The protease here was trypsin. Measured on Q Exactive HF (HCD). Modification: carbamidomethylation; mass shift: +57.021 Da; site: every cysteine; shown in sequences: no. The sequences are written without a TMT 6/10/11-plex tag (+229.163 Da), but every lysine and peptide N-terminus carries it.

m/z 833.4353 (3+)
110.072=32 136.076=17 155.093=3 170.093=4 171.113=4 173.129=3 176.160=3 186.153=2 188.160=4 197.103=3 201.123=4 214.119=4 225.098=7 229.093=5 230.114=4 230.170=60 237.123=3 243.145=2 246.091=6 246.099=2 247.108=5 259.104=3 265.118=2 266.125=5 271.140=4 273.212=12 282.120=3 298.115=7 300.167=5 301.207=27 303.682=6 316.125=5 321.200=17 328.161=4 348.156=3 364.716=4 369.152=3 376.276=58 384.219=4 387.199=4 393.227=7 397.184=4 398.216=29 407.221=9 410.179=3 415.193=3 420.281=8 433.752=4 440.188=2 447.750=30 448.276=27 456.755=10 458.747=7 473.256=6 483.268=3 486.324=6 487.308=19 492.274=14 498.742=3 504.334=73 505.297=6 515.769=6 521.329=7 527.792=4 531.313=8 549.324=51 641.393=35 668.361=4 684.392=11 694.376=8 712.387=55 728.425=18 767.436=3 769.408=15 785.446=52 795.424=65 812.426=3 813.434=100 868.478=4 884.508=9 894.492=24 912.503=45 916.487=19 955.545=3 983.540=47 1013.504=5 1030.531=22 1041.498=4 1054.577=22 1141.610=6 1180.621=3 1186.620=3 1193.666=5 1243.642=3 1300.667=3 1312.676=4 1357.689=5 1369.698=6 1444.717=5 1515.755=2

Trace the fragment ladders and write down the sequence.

With m/z 833.4353 and charge 3+, the precursor has a neutral mass of 2497.284 Da.

y ions, from the C-terminus, starting at water plus a proton (19.018):
y1 376.276: +357.258 = K(+229.16)
y2 504.334: +128.058 = Q
y3 641.393: +137.059 = H
y4 728.425: +87.032 = S
y5 785.446: +57.021 = G
y6 916.487: +131.041 = M
y7 1030.531: +114.044 = N
y? 1186.620: +156.089 = tentatively R, or G + V, order unknown
y? 1243.642: +57.022 = G
y? 1300.667: +57.025 = G
y? 1357.689: +57.022 = G
y? 1444.717: +87.028 = S
y? 1515.755: +71.038 = A
Mass difference, last y ion to MH+: 982.54 = an unassigned stretch

We read the b series from the N-terminus, starting from a proton (1.007):
b1 301.207: +300.200 = A with the terminal +229.16
b2 448.276: +147.069 = F
b3 549.324: +101.048 = T
b4 712.387: +163.063 = Y
b5 813.434: +101.047 = T
b6 912.503: +99.069 = V
b7 983.540: +71.037 = A
b8 1054.577: +71.037 = A
b9 1141.610: +87.033 = S
b? 1312.676: +171.066 = tentatively G + N, order unknown
b? 1369.698: +57.022 = G

Between the cleavages of b 1369.698 and y 1030.531, by the precursor mass: 99.07 = V

Match: AFTYTVAASGGGGVNMGSHQK, calculated mass 2497.279 Da.

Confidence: 99%
Matched peaks: 110.072 immonium H, 136.076 immonium Y, 171.113 int VA, 173.129 int TV-CO, 197.103 int SH-CO, 201.123 int TV, 214.119 int VN, 225.098 int SH, 229.093 int GGGG, 230.114 int AAS, 230.170 intact tag, 237.123 int TY-CO, 246.091 int NM, 247.108 int TY-H2O, 259.104 int SGGG, 265.118 int TY, 266.125 int HQ, 271.140 int GVN, 273.212 a1, 282.120 int GSH, 301.207 b1, 321.200 y3++, 328.161 int GGVN, 364.716 y4++, 376.276 y1, 384.219 y5-H2O++, 393.227 y5++, 410.179 int GSHQ, 420.281 a2, 448.276 b2, 458.747 y6++, 486.324 y2-H2O, 487.308 y2-NH3, 504.334 y2, 515.769 y7++, 521.329 a3, 531.313 b3-H2O, 549.324 b3, 641.393 y3, 684.392 a4, 694.376 b4-H2O, 712.387 b4, 728.425 y4, 767.436 y5-H2O, 785.446 y5, 795.424 b5-H2O, 813.434 b5, 884.508 a6, 894.492 b6-H2O, 912.503 b6, 916.487 y6, 955.545 a7, 983.540 b7, 1013.504 y7-NH3, 1030.531 y7, 1054.577 b8, 1141.610 b9, 1180.621 b10-H2O, 1186.620 y9, 1243.642 y10, 1300.667 y11, 1312.676 b12, 1357.689 y12, 1369.698 b13, 1444.717 y13, 1515.755 y14